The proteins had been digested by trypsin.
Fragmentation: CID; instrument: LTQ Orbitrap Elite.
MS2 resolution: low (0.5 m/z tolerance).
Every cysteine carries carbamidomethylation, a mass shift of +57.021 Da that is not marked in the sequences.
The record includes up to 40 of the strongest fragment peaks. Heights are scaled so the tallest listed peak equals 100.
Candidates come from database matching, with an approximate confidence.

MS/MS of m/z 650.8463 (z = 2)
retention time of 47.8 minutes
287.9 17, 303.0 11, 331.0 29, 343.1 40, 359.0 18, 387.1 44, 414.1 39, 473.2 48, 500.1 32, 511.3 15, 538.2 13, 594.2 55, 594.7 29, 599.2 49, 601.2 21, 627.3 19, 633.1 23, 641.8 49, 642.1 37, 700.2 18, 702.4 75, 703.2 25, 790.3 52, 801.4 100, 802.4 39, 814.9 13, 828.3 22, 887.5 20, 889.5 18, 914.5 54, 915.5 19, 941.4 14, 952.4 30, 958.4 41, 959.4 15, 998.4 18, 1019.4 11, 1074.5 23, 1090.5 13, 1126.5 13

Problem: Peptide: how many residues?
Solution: It contains 12 residues.

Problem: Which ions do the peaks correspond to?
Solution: 303.0 -> y2 +QR | 473.2 -> y4 +GL | 601.2 -> y5 +Q | 702.4 -> y6 +T | 801.4 -> y7 +V | 914.5 -> y8 +I | 287.9 -> b3 +DGD | 387.1 -> b4 +V | 500.1 -> b5 +I | 599.2 -> b6 +V | 700.2 -> b7 +T | 828.3 -> b8 +Q | 998.4 -> b10 +GL | 1126.5 -> b11 +Q | 359.0 -> a4 | 641.8 -> precursor-H2O++ | 703.2 -> y6 isotope | 802.4 -> y7 isotope | 915.5 -> y8 isotope

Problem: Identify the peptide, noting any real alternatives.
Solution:
1. DGDVIVTQGLQR (confidence 99%)

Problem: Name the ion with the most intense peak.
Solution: The ion y7 gives the peak at m/z 801.4; it corresponds to the last 7 residues (VTQGLQR), charge 1+.

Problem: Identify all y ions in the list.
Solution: y2, y4, y5, y6, y7 and y8.